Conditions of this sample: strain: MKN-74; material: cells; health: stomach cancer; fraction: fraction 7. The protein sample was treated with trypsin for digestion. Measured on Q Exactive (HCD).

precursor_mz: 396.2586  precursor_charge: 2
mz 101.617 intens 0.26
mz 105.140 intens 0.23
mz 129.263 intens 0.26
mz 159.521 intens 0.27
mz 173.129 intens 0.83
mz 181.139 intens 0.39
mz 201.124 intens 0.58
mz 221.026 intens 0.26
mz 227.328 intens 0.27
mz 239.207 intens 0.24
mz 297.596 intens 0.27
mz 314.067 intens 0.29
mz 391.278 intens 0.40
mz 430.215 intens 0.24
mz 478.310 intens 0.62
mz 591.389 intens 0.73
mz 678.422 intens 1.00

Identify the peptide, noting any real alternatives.
LSLSPLR(+6) (99%)

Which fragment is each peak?
* 678.422 = y6
* 173.129 = a2
* 591.389 = y5
* 478.310 = y4
* 201.124 = b2
* 391.278 = y3
* 181.139 = y1

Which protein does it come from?
Microtubule-associated protein 1S (MAP1S, Q66K74), residues 654 to 660.

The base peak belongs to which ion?
m/z 678.422 represents y6, namely the last 6 residues (SLSPLR), charge 1+.